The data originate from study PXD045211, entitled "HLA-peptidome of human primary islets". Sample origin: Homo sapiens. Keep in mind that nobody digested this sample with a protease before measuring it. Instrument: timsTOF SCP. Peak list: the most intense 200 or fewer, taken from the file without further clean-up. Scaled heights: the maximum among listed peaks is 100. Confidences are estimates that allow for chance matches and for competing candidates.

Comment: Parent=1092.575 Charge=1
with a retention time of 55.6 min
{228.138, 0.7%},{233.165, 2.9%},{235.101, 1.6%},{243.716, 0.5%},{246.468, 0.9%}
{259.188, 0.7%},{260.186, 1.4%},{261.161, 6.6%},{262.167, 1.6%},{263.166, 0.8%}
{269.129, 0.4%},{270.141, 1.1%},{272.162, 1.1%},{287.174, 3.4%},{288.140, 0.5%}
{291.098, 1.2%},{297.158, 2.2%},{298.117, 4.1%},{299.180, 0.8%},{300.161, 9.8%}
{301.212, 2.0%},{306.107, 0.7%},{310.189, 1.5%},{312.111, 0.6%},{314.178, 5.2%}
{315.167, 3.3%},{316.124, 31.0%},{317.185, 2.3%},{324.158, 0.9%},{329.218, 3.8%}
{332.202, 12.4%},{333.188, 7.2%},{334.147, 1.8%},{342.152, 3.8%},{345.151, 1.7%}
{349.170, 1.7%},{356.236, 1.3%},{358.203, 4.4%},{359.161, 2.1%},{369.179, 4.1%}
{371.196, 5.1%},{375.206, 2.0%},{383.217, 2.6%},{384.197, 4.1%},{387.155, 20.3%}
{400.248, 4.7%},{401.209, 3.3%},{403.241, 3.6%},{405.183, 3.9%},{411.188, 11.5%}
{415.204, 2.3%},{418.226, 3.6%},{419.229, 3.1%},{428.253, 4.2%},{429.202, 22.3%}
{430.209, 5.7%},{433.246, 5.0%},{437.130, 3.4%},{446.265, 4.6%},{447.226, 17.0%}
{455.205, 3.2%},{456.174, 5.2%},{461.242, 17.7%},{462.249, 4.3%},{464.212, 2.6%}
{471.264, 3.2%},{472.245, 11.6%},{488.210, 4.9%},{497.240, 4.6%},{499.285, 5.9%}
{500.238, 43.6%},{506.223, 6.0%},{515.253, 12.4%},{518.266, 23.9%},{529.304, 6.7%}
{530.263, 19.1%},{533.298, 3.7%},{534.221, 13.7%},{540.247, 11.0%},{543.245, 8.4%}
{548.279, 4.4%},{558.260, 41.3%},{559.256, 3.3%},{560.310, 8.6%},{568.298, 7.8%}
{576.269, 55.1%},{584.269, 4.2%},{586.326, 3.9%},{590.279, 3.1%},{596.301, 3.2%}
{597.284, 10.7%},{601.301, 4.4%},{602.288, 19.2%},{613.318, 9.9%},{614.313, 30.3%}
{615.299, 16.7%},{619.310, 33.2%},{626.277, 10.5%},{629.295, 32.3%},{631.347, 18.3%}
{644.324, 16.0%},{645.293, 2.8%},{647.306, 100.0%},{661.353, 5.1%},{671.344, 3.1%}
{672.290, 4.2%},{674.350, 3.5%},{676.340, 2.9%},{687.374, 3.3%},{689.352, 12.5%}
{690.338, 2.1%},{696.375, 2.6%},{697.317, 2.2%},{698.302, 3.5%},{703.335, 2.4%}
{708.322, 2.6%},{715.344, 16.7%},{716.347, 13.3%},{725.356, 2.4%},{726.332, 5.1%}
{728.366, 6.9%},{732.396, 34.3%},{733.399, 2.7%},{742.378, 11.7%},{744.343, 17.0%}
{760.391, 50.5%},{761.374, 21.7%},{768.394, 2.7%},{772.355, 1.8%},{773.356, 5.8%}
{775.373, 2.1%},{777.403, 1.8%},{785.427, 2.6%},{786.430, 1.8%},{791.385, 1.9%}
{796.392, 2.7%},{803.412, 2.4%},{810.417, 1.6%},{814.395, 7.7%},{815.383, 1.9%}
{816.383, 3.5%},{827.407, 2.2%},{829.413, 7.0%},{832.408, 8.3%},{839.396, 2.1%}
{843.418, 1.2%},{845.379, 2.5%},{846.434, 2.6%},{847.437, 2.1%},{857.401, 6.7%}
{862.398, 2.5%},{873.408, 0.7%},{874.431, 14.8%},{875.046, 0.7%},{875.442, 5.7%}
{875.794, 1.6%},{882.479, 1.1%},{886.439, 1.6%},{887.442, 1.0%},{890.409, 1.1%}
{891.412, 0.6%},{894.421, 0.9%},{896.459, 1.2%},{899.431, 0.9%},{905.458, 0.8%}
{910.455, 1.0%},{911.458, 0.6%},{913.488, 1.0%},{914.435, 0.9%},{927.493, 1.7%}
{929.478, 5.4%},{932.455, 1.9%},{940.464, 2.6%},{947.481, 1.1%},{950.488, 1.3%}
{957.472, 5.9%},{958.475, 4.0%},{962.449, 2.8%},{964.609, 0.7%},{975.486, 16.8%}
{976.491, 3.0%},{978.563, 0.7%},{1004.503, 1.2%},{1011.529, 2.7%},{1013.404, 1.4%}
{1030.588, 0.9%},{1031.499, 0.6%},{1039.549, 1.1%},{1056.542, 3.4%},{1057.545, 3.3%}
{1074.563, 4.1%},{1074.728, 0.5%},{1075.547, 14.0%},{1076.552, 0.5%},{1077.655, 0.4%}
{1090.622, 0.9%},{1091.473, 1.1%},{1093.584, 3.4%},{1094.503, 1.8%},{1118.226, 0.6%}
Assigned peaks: internal-LN = 228.14, a2 = 233.17, b2 = 261.16, b2 isotope = 262.17, internal-DAL = 300.16, internal-LAE = 314.18, y3-H2O = 315.17, b3 = 332.20, internal-AEDA = 387.16, y4-H2O = 428.25, internal-LAED = 429.20, internal-LAED isotope = 430.21, a4 = 433.25, y4 = 446.27, b4 = 461.24, b4 isotope = 462.25, y5-H2O = 499.29, a5 = 548.28, b5-H2O = 558.26, b5-H2O isotope = 559.26, b5 = 576.27, y6-H2O = 614.31, y6-NH3 = 615.30, a6 = 619.31, b6-H2O = 629.30, b6 = 647.31, a7 = 732.40, a7 isotope = 733.40, b7-H2O = 742.38, y7-NH3 = 744.34, b7 = 760.39, y7 = 761.37, y8-H2O = 814.40, y8-NH3 = 815.38, y8 = 832.41, a8 = 846.43, a8 isotope = 847.44, b8-NH3 = 857.40, b8 = 874.43, b8 isotope = 875.44, y9-H2O = 927.49, a9 = 947.48, b9-H2O = 957.47, b9-H2O isotope = 958.48, b9 = 975.49, b9 isotope = 976.49, prec-H2O = 1074.56, prec-NH3 = 1075.55, prec-NH3 isotope = 1076.55
Ranking:
* FLAEDALNTV (0.99)
Elemental formula: C49H77N11O17
Theoretical neutral mass: 1091.5499 Da
Explained intensity: 51%
Bonds covered: 8 of 9
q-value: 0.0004
Order not shown by the fragments: F1-L2